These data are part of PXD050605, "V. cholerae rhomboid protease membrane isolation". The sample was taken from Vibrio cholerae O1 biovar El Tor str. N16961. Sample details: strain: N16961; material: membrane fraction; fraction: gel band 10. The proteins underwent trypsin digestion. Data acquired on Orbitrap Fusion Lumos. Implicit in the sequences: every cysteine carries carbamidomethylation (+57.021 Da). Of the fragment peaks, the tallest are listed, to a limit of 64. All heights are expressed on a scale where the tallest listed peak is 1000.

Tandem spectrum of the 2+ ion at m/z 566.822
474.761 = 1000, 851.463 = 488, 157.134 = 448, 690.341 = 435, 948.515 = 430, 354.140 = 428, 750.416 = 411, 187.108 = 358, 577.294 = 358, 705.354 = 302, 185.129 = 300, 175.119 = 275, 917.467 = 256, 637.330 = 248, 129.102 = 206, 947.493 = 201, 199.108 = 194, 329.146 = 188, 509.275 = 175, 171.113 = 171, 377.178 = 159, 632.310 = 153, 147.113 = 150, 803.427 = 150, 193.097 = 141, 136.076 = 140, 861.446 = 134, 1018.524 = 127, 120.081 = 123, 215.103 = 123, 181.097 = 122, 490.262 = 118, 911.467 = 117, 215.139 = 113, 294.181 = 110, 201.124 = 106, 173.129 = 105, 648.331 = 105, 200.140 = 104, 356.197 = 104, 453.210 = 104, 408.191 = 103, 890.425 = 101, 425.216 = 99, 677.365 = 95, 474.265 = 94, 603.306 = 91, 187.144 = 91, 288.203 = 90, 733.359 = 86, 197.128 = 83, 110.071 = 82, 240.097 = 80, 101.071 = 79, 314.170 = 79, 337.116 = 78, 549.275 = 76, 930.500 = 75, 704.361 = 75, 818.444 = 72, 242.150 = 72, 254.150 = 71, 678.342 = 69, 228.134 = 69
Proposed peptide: LAPTIQSQFK [very strong, 99%]
Modified residues: none
Elemental formula: C52H85N13O15
Calculated monoisotopic mass: 1131.6288 Da
Intensity explained: 37%
Source protein: Uncharacterized protein (VC_A0478, Q9KMA0)
Protein's organism: Vibrio cholerae
Residues the ladder does not order: L1-A2, S7-Q8
Ion assignments: 474.761: y8²⁺; 851.463: y7; 157.134: a2; 948.515: y8; 750.416: y6; 185.129: b2; 637.330: y5; 129.102: y1-H2O; 509.275: y4; 147.113: y1; 120.081: Imm-F; 294.181: y2; 101.071: Imm-Q; 930.500: y8-H2O